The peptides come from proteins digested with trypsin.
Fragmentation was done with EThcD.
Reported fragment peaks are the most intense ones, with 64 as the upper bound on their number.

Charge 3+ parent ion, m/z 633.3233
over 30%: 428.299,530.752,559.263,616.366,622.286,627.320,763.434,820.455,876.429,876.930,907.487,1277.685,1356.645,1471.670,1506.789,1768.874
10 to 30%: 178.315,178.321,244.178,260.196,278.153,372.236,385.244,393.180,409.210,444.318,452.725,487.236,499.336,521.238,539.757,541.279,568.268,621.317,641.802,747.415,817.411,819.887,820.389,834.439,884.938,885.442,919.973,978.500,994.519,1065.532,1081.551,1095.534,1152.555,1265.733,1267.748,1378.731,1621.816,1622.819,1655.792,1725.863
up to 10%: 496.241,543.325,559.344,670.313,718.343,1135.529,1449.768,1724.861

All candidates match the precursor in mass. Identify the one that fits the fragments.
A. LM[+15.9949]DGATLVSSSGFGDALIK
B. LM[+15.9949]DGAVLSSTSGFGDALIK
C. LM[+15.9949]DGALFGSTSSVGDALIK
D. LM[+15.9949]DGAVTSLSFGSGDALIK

Candidate A: LM[+15.9949]DGATLVSSSGFGDALIK. Matches among the b, y, c and z ions: 36 for A, 26 for B, 19 for C and 22 for D.

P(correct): 99%
Annotation: 260.196 y2, 444.318 y4, 559.344 y5, 616.366 y6, 763.434 y7, 820.455 y8, 907.487 y9, 994.519 y10, 1081.551 y11, 541.279 y11 2+, 244.178 z2, 428.299 z4, 543.325 z5, 747.415 z7, 978.500 z10, 1065.532 z11, 1277.685 z13, 1378.731 z14, 1449.768 z15, 1506.789 z16, 1621.816 z17, 884.938 z18 2+, 718.343 b7, 817.411 b8, 1135.529 b12, 278.153 c2, 393.180 c3, 521.238 c5, 622.286 c6, 834.439 c8, 1095.534 c11, 1152.555 c12, 1356.645 c14, 1471.670 c15, 1655.792 c17, 1768.874 c18, 1622.819 z17+H, 627.320 prec-H2O 3+, 385.244 internal ATLV, 885.442 z18 2+ 13C